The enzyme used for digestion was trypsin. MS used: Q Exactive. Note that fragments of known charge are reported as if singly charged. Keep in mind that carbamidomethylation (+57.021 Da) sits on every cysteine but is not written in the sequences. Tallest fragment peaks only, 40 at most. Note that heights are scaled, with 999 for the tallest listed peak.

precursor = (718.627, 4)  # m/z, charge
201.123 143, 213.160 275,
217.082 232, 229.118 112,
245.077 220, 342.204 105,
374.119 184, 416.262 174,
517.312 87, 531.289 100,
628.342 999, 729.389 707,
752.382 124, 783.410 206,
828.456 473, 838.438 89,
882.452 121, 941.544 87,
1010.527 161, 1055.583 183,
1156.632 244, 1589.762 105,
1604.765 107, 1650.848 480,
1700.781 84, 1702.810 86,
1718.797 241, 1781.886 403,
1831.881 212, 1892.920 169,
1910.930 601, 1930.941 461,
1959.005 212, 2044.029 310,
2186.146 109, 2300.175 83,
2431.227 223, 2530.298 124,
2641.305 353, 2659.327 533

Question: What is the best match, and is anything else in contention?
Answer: VIEVMNNLFKDFHQTNIVTPDQIR 99%

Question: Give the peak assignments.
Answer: 416.26 -> y3 +QIR, 531.29 -> y4 +D, 628.34 -> y5 +P, 729.39 -> y6 +T, 828.46 -> y7 +V, 941.54 -> y8 +I, 1055.58 -> y9 +N, 1156.63 -> y10 +T, 1959.01 -> y16, 2186.15 -> y18 +NL, 2300.18 -> y19 +N, 2431.23 -> y20 +M, 2530.30 -> y21 +V, 2659.33 -> y22 +E, 213.16 -> b2 +VI, 342.20 -> b3 +E, 1930.94 -> b16, 2044.03 -> b17 +I, 2641.31 -> y22-H2O, 201.12 -> internal-VT, 229.12 -> internal-EV